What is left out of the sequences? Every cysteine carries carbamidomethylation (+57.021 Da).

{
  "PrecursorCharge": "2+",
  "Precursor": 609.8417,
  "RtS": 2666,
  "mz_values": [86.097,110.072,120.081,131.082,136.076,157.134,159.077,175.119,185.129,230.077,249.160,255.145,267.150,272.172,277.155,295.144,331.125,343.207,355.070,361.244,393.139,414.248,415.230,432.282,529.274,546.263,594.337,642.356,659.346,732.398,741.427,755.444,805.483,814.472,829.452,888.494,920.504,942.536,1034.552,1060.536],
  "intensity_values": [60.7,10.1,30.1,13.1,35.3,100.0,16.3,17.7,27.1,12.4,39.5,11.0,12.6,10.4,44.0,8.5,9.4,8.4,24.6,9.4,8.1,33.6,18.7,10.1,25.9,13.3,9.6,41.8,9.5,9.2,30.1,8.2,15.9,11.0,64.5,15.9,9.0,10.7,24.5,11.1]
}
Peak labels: 361.244: y3 | 432.282: y4 | 805.483: y7 | 920.504: y8 | 1034.552: y9 | 185.129: b2 | 157.134: a2 | 393.139: internal-NDY | 86.097: Imm-L/I | 136.076: Imm-Y
Proposed sequence: AINDYPIATLK (85%)
Calculated mass: 1217.6656 Da; Precursor mass error: +2.7 ppm; Explained intensity: 34%; Bond coverage: 5 of 10; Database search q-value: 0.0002; Source protein: Molybdate-binding protein (FRAAL3835, Q0RJ35); Location: 183-193; Taxon: Frankia alni; Precursor neutral mass: 1217.669 Da; Order taken from the database: A1-I2, Y5-I7, T9-K11

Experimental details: The sample was obtained from Frankia alni ACN14a. Cleavage enzyme: trypsin. The spectra were recorded on Q Exactive.